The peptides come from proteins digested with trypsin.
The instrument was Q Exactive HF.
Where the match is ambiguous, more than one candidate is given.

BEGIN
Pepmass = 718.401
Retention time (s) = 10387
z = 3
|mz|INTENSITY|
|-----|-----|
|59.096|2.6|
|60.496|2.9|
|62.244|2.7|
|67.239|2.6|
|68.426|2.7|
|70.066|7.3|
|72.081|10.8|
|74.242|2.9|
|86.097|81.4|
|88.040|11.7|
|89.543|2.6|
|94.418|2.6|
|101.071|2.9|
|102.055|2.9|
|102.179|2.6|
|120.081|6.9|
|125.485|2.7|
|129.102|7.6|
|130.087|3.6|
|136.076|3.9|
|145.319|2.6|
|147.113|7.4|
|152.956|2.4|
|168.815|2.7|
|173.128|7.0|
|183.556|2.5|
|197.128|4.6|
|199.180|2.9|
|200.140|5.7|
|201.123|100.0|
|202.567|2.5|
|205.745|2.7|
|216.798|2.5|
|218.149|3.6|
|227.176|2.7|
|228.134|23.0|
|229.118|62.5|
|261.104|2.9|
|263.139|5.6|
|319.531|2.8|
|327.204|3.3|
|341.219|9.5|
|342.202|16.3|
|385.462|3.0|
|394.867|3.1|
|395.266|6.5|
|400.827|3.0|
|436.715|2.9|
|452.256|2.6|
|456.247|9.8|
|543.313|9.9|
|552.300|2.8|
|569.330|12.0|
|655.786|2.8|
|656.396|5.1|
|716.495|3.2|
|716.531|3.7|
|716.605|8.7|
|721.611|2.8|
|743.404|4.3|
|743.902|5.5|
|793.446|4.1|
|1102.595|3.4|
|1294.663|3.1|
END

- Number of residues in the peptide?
  A total of 19 residues.

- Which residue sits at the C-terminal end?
  K, that is, lysine.

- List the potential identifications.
    DILNLVYLSESLHLPEVAK | almost certain, 99%

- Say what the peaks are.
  {"a(2)": 201.123, "imm(L/I)": 86.097, "b(2)": 229.118, "LN internal": 228.134, "b(3)": 342.202, "b(5)": 569.330, "a(1)": 88.040, "imm(V)": 72.081, "y(5)": 543.313, "b(4)": 456.247, "ILN internal": 341.219, "y(1)-H2O": 129.102, "y(1)": 147.113, "imm(P)": 70.066, "y(2)-H2O": 200.140, "VY internal": 263.139, "y(13)²⁺+i": 743.902, "y(6)": 656.396, "y(13)²⁺": 743.404, "imm(Y)": 136.076, "y(1)-NH3": 130.087, "y(2)": 218.149, "NLV internal": 327.204, "IL-CO internal": 199.180, "imm(E)": 102.055, "b(5)-NH3": 552.300, "IL internal": 227.176}

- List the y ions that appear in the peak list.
  y1, y2, y5, y6 and y13.

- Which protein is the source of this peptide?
  UDP-glucose 6-dehydrogenase (CNAG_04969, J9VR87), residues 282 to 300.

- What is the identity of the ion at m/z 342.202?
  The peak at m/z 342.202 is assigned to b(3), which represents the first 3 residues (DIL), charge 1+.